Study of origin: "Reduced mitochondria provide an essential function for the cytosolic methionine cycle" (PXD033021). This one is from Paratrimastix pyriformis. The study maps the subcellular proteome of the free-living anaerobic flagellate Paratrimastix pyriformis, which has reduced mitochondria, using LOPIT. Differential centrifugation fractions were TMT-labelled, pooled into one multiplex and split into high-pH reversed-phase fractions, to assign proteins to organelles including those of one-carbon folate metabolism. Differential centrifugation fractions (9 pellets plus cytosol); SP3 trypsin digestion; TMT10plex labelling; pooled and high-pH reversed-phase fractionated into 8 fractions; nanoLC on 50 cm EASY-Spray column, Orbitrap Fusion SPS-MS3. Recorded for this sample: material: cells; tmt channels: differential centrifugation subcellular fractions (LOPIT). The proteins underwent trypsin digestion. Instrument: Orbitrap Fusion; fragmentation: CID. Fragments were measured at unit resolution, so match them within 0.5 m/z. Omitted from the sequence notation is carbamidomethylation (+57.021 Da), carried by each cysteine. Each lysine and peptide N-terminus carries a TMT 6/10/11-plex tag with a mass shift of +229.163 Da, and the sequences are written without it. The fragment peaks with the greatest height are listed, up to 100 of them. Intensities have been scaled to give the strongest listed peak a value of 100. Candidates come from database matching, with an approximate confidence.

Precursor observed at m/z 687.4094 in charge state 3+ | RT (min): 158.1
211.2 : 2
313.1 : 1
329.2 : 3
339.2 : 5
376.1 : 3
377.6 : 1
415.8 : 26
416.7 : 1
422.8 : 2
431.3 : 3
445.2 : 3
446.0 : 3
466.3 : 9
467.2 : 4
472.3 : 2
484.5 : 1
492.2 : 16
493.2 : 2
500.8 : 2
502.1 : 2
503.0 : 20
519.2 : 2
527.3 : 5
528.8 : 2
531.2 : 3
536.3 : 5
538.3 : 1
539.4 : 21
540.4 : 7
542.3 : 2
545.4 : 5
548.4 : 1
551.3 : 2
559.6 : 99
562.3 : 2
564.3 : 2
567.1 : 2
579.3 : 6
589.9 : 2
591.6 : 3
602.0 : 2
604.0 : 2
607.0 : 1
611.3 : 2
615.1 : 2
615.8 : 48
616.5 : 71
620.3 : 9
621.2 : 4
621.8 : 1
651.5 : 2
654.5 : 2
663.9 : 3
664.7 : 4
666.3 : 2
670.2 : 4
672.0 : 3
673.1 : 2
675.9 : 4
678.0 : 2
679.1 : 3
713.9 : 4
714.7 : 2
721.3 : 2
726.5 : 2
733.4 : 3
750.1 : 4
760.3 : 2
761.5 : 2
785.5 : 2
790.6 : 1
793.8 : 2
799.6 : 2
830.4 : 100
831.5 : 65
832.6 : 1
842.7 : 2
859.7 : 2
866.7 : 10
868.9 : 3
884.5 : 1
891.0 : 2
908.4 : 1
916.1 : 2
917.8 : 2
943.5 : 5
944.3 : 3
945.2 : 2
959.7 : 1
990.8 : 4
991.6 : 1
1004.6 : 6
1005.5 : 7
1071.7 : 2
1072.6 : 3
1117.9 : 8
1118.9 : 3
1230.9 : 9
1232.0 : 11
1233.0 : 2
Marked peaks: {"329.2": "y3", "492.2": "y4", "620.3": "y5", "830.4": "y7", "415.8": "y7++", "539.4": "b3", "1004.6": "b8", "503.0": "b8++", "1117.9": "b9", "559.6": "b9++", "1230.9": "b10", "615.8": "b10++", "866.7": "b14++", "493.2": "y4 13C", "540.4": "b3 13C", "621.2": "y5 13C", "831.5": "y7 13C", "1118.9": "b9 13C"}
Best hit: LPVPPGVDLIPLQYPGR
Match probability: 99%
Mods: only the fixed ones | Chemical formula: C95[13C]4H159N22[15N]O24 | Theoretical neutral mass: 2059.2033 Da | Mass error: +1.5 ppm | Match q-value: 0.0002 | Protein's organism: Paratrimastix pyriformis